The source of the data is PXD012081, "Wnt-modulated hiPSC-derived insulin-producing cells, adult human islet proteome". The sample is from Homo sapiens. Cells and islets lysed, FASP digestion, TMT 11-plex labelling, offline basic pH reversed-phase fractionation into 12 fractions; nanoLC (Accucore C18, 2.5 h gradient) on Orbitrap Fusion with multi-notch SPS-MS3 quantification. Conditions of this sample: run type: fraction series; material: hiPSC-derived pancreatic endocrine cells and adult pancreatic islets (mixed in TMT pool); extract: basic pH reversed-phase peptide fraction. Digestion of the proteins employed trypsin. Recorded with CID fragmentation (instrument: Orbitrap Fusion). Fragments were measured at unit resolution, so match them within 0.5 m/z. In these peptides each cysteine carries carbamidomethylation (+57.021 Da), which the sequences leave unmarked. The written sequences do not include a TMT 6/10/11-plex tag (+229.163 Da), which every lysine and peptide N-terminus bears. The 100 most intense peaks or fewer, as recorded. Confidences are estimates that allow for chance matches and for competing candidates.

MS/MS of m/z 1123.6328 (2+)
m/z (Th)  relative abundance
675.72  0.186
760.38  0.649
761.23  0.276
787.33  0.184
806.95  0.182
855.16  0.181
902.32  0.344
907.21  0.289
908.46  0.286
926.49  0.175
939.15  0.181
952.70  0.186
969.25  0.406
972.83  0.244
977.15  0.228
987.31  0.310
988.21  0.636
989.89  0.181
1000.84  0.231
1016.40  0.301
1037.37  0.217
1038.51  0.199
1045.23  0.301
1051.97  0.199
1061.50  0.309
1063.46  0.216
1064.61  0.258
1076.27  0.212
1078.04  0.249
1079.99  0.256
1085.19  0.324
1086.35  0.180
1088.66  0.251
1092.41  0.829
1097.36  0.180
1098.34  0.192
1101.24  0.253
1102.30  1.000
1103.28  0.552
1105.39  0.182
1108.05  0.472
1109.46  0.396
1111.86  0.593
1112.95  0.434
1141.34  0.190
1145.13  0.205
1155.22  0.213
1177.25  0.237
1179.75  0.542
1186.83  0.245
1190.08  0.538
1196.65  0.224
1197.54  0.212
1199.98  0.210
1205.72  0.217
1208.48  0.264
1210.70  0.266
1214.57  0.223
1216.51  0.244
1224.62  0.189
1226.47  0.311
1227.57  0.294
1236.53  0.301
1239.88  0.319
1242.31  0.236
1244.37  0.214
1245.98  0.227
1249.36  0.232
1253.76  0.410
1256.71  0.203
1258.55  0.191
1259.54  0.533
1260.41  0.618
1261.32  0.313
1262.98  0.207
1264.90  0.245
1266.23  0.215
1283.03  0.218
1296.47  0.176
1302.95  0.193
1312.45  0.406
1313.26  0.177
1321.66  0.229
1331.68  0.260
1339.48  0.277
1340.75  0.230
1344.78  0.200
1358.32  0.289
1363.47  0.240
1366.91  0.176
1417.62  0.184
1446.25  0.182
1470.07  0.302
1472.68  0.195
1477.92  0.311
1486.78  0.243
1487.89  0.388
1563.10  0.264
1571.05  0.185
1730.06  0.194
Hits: {"EVVQGSSAPAALFPTWK": "strong, 90%"}
Mods: only the fixed ones
Theoretical neutral mass: 2245.2512 Da
Error: -0.1 ppm
Backbone bonds with an ion: 5 of 16
Organism: Homo sapiens
Precursor neutral mass: 2245.251 Da
Order not shown by the fragments: E1-S6, S7-A8, P9-A11, P14-K17
Matched peaks: 760.38: y4, 761.23: y4 isotope, 907.21: y5, 987.31: b8, 1208.48: b11-H2O, 1226.47: b11, 1227.57: b11 isotope, 1259.54: y9, 1321.66: b12-H2O, 1339.48: b12, 1417.62: y11, 1486.78: b13